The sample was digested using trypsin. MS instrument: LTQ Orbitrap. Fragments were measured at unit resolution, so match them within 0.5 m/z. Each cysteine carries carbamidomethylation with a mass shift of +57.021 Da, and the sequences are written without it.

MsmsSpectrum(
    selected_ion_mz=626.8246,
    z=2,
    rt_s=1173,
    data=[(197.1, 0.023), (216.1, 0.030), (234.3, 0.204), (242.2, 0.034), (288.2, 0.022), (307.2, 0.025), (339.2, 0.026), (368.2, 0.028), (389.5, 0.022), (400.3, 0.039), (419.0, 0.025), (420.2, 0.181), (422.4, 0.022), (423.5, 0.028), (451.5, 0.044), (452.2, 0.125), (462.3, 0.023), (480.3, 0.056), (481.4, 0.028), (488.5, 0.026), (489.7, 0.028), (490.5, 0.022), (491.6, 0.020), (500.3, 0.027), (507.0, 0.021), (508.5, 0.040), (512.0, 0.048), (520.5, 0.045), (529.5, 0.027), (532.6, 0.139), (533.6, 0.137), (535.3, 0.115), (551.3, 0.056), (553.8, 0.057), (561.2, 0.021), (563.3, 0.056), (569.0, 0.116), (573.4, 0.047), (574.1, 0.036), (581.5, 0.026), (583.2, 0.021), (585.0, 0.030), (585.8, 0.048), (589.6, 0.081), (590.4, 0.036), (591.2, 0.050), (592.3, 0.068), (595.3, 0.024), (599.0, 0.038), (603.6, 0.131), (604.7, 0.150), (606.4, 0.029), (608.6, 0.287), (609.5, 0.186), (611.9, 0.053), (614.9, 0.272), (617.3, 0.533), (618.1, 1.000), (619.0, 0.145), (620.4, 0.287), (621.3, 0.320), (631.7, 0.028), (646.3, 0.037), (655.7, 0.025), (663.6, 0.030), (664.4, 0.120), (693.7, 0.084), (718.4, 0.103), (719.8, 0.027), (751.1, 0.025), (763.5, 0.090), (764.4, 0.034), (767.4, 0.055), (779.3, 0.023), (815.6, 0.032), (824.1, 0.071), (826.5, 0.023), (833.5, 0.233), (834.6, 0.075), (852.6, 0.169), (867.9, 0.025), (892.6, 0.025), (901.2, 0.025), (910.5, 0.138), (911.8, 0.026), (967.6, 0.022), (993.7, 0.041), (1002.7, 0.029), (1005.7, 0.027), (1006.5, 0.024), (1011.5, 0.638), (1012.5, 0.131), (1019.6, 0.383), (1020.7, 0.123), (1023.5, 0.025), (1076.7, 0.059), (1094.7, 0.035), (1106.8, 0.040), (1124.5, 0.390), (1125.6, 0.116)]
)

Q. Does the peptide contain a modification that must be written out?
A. No, there is none to report.

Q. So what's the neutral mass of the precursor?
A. 1251.635 Da, calculated as (m/z − 1.00728) × 2.

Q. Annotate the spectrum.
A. 234.3 (y2); 420.2 (y4); 535.3 (y5); 664.4 (y6); 763.5 (y7); 910.5 (y8); 1011.5 (y9); 1124.5 (y10); 242.2 (b2); 718.4 (b6); 833.5 (b7); 1019.6 (b9); 646.3 (y6-H2O); 815.6 (b7-H2O); 462.3 (a4); 618.1 (parent-H2O^2+); 764.4 (y7 isotope); 834.6 (b7 isotope); 1012.5 (y9 isotope); 1020.7 (b9 isotope); 1125.6 (y10 isotope)

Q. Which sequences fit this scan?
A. KITFVEDGESK
Certainty: 99%
Other contenders: none in contention

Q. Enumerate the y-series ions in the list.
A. y2, y4, y5, y6, y7, y8, y9 and y10.

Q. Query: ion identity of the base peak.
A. At m/z 618.1: parent-H2O^2+, corresponding to the whole peptide after loss of water.

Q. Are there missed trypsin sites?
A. 1, on the C-terminal side of K1.